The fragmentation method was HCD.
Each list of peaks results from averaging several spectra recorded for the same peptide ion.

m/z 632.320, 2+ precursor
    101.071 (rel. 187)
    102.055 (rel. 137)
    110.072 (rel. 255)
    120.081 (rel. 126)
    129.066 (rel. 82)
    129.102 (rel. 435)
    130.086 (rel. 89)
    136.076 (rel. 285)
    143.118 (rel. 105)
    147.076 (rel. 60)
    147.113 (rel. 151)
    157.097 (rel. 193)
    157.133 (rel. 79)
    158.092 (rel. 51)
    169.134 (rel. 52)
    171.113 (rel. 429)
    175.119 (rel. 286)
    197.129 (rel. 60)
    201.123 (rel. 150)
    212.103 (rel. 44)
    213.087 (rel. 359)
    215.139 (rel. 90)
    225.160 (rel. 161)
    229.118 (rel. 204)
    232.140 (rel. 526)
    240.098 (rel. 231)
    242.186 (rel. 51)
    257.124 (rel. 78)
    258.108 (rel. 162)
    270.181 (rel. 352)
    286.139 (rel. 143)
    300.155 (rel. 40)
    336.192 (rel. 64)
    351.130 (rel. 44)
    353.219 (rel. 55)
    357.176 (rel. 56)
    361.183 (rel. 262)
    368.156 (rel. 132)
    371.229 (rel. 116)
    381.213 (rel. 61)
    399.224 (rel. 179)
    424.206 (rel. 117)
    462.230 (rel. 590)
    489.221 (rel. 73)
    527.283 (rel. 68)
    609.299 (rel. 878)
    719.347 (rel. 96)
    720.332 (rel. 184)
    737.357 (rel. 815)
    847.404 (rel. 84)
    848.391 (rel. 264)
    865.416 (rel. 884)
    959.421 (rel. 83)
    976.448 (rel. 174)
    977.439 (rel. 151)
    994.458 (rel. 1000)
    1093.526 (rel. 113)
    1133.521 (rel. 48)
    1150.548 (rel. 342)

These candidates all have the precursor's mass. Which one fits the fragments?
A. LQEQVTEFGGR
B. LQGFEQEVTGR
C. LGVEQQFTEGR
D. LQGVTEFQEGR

C, that is, LGVEQQFTEGR. Compare the matched b and y ions: 3 for A, 3 for B, 14 for C and 4 for D.

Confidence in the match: 0.99
What each peak is: 175.119 y1, 232.140 y2, 361.183 y3, 462.230 y4, 609.299 y5, 737.357 y6, 865.416 y7, 994.458 y8, 1093.526 y9, 1150.548 y10, 171.113 b2, 270.181 b3, 399.224 b4, 527.283 b5, 158.092 y1-NH3, 719.347 y6-H2O, 720.332 y6-NH3, 847.404 y7-H2O, 848.391 y7-NH3, 424.206 y7-H2O^2+, 976.448 y8-H2O, 977.439 y8-NH3, 489.221 y8-NH3^2+, 1133.521 y10-NH3, 381.213 b4-H2O, 143.118 a2, 242.186 a3, 371.229 a4, 129.102 internal GV-CO, 157.097 internal GV, 201.123 internal VE-CO, 229.118 internal VE, 240.098 internal EQ-H2O, 257.124 internal QQ, 258.108 internal EQ, 286.139 internal GVE, 357.176 internal VEQ, 101.071 immonium Q, 102.055 immonium E, 120.081 immonium F